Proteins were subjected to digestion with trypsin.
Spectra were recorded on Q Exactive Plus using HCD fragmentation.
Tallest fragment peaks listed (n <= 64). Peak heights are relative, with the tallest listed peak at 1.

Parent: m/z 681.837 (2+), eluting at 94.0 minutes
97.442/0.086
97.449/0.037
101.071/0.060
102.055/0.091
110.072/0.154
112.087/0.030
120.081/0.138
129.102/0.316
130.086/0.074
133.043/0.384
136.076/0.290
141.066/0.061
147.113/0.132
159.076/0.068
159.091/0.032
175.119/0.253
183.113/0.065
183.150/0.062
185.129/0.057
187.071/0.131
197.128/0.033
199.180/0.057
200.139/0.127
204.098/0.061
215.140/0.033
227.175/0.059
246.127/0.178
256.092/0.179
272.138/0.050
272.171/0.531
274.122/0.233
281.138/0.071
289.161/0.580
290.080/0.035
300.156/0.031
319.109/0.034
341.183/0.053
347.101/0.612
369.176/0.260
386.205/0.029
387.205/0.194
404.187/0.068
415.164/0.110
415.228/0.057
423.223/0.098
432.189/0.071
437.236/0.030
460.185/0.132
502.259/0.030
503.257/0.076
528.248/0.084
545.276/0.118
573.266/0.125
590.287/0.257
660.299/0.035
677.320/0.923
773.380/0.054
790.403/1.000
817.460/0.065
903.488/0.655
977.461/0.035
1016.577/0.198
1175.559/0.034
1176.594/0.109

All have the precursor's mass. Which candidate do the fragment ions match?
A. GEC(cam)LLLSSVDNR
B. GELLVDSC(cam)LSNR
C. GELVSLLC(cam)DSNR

A
The matched b and y ions number 15 for A, 5 for B and 5 for C.

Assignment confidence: 0.99
Peaks accounted for: 790.403 (y7) | 677.320 (y6) | 903.488 (y8) | 347.101 (b3) | 289.161 (y2) | 133.043 (immonium C(cam)) | 590.287 (y5) | 175.119 (y1) | 274.122 (int. C(cam)L) | 1016.577 (y9) | 387.205 (int. C(cam)LL) | 246.127 (int. C(cam)L-CO) | 460.185 (b4) | 187.071 (b2) | 573.266 (b5) | 545.276 (a5) | 1176.594 (y10) | 102.055 (immonium E) | 503.257 (y4) | 432.189 (a4) | 159.076 (a2) | 404.187 (y3) | 227.175 (int. LL) | 199.180 (int. LL-CO) | 773.380 (b7) | 272.138 (y2-NH3) | 660.299 (y6-NH3) | 290.080 (int. EC(cam)) | 319.109 (a3) | 112.087 (immonium R-NH3)